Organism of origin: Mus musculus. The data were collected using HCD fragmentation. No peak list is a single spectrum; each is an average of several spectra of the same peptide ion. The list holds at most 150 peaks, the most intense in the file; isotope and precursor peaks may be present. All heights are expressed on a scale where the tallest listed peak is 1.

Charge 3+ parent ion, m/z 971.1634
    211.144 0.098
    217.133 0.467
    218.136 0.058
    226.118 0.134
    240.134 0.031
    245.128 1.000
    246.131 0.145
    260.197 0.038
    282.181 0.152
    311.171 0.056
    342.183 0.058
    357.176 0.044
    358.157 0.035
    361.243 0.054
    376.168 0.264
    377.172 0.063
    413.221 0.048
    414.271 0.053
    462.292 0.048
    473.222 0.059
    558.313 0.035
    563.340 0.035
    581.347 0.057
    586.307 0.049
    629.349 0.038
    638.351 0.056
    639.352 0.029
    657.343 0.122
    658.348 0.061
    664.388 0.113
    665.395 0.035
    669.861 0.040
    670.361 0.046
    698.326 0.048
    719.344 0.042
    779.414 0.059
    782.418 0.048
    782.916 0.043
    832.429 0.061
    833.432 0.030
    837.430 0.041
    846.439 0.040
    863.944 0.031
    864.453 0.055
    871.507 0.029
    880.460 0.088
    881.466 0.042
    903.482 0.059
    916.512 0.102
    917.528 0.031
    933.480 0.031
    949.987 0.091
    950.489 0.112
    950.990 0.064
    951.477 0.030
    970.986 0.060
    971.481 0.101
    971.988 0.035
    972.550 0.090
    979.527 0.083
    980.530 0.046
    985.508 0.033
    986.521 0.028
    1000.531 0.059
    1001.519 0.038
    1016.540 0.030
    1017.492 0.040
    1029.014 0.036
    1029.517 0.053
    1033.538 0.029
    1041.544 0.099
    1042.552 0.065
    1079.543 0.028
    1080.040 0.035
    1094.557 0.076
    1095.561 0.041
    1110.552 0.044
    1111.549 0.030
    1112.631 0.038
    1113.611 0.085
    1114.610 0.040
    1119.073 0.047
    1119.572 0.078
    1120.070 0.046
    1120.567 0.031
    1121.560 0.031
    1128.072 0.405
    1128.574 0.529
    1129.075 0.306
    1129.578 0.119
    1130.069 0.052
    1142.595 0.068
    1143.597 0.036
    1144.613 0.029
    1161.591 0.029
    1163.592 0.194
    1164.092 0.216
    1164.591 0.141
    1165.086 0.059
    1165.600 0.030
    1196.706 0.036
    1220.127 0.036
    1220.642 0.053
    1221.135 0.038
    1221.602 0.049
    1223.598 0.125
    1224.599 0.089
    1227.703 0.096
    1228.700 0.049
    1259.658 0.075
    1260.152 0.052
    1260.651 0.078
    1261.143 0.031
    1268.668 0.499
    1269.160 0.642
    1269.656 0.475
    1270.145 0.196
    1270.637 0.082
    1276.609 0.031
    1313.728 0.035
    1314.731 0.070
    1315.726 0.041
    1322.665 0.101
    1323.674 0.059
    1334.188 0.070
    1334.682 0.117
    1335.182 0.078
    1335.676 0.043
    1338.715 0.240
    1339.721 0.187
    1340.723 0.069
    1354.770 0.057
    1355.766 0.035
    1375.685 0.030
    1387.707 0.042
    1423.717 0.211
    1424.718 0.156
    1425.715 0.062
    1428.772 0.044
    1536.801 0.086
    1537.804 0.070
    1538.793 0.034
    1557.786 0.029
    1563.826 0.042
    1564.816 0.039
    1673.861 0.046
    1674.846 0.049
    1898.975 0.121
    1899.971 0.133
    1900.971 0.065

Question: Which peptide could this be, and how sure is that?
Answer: PFMPIAPTSAPQHLTVEDVTDTTTTLK
Confidence: 0.99

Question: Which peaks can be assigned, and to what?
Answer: 211.14 internal PI | 217.13 a2 | 218.14 a2 isotope | 226.12 internal PQ | 245.13 b2 | 246.13 b2 isotope | 260.20 y2 | 282.18 internal PIA | 342.18 internal MPI | 357.18 internal APTS | 358.16 b3-H2O | 361.24 y3 | 376.17 b3 | 377.17 b3 isotope | 413.22 internal MPIA | 462.29 y4 | 473.22 b4 | 558.31 a5 | 563.34 y5 | 586.31 b5 | 629.35 a6 | 657.34 b6 | 658.35 b6 isotope | 664.39 y6 | 665.40 y6 isotope | 779.41 y7 | 837.43 y15²⁺ | 880.46 y8 | 881.47 y8 isotope | 949.99 y17²⁺ | 950.49 y17²⁺ isotope | 950.99 y17²⁺ 2nd isotope | 951.48 y17²⁺ 3rd isotope | 979.53 y9 | 980.53 y9 isotope | 985.51 y18²⁺ | 1029.01 y19²⁺ | 1029.52 y19²⁺ isotope | 1079.54 y20²⁺ | 1080.04 y20²⁺ isotope | 1094.56 y10 | 1095.56 y10 isotope | 1110.55 b11 | 1111.55 b11 isotope | 1119.07 y21-H2O²⁺ | 1119.57 y21-NH3²⁺ | 1120.07 y21-NH3²⁺ isotope | 1120.57 y21-NH3²⁺ 2nd isotope | 1128.07 y21²⁺ | 1128.57 y21²⁺ isotope | 1129.08 y21²⁺ 2nd isotope | 1129.58 y21²⁺ 3rd isotope | 1163.59 y22²⁺ | 1164.09 y22²⁺ isotope | 1164.59 y22²⁺ 2nd isotope | 1165.09 y22²⁺ 3rd isotope | 1220.13 y23²⁺ | 1220.64 y23²⁺ isotope | 1221.14 y23²⁺ 2nd isotope | 1221.60 b12-NH3 | 1223.60 y11 | 1224.60 y11 isotope | 1259.66 y24-H2O²⁺ | 1260.15 y24-H2O²⁺ isotope | 1260.65 y24-H2O²⁺ 2nd isotope | 1261.14 y24-H2O²⁺ 3rd isotope | 1268.67 y24²⁺ | 1269.16 y24²⁺ isotope | 1269.66 y24²⁺ 2nd isotope | 1270.15 y24²⁺ 3rd isotope | 1322.67 y12 | 1323.67 y12 isotope | 1334.19 y25²⁺ | 1334.68 y25²⁺ isotope | 1335.18 y25²⁺ 2nd isotope | 1335.68 y25²⁺ 3rd isotope | 1375.69 b13 | 1423.72 y13 | 1424.72 y13 isotope | 1425.72 y13 2nd isotope | 1536.80 y14 | 1537.80 y14 isotope | 1538.79 y14 2nd isotope | 1673.86 y15 | 1674.85 y15 isotope | 1898.98 y17 | 1899.97 y17 isotope | 1900.97 y17 2nd isotope

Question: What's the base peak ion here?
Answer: m/z 245.128: b2, the first 2 residues (PF), charge 1+.

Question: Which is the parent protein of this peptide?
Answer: Myosin-binding protein C, fast-type (Mybpc2, Q5XKE0), residues 725 to 751.